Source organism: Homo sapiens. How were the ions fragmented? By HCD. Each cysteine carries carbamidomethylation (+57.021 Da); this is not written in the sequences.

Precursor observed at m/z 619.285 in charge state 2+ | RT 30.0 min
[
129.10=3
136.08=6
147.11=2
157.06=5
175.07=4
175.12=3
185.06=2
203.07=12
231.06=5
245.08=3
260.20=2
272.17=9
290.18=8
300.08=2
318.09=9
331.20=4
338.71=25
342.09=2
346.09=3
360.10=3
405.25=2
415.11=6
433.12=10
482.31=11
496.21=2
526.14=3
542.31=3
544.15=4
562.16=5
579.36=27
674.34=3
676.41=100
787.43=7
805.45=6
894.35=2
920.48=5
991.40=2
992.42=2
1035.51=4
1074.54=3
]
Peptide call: SDDDEPPPLPR
Probability: 0.99
Matched intensity: 87%; Cleavages seen: 8 of 10; Protein match: Membrane-associated progesterone receptor component 1 (PGRMC1, O00264); Organism: Homo sapiens; Observed mass: 1236.555 Da
Assignments: [(175.07, "a2"), (175.12, "y1"), (185.06, "b2-H2O"), (203.07, "b2"), (231.06, "int(DD)"), (245.08, "int(DE)"), (272.17, "y2"), (290.18, "y5++"), (300.08, "b3-H2O"), (318.09, "b3"), (338.71, "y6++"), (342.09, "int(DDE-H2O)"), (346.09, "int(DDD)"), (360.10, "int(DDE)"), (405.25, "int(PPPL)"), (415.11, "b4-H2O"), (433.12, "b4"), (482.31, "y4"), (544.15, "b5-H2O"), (562.16, "b5"), (579.36, "y5"), (676.41, "y6"), (787.43, "y7-H2O"), (805.45, "y7"), (920.48, "y8"), (1035.51, "y9")]